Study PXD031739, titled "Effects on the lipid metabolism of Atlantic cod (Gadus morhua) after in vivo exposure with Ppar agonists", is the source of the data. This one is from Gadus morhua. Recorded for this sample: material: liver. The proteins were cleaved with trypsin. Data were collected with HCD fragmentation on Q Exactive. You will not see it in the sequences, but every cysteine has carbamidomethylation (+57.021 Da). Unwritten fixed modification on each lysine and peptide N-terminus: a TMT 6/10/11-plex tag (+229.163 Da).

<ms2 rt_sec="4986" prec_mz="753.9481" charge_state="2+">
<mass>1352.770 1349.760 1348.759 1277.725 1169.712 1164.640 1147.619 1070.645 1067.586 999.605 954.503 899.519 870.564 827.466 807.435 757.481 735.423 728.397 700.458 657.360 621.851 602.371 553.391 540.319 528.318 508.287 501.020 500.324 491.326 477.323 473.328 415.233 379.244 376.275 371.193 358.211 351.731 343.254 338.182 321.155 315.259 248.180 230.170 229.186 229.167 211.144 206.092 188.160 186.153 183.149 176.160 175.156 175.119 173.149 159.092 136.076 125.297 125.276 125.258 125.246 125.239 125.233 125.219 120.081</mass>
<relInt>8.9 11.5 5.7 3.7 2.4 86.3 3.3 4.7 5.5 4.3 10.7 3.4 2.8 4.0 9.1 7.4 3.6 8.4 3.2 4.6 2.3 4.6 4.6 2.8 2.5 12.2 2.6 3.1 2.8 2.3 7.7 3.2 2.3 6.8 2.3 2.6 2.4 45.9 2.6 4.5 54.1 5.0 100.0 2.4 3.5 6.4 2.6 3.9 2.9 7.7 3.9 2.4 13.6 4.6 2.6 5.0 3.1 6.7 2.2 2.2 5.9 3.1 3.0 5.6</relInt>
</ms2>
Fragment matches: 230.170 [intact tag]; 1164.640 [y10]; 315.259 [a1]; 343.254 [b1]; 175.119 [y1]; 508.287 [y4]; 954.503 [y8]; 807.435 [y7]; 183.149 [PL-CO internal]; 757.481 [b5]; 211.144 [PL internal]; 120.081 [imm. F]; 1067.586 [y9]; 136.076 [imm. Y]; 1070.645 [b8]; 657.360 [PLFGLE internal]; 553.391 [b3]; 321.155 [y2-NH3]; 999.605 [b7]; 1147.619 [y10-NH3]; 415.233 [PLFG internal]; 700.458 [b4]; 870.564 [b6]; 358.211 [PLF internal]; 338.182 [y2]; 528.318 [PLFGL internal]; 1169.712 [b9]; 371.193 [GLEA internal]
Plausible peptides:
1. IPLFGLEAVYR 99%
Molecular formula: C70[13C]4H116N15[15N]O17 | Calculated monoisotopic mass: 1505.8809 Da | Share of listed intensity explained: 74% | Bonds covered: 10 of 10 | Protein's organism: Gadus morhua | Precursor neutral mass: 1505.882 Da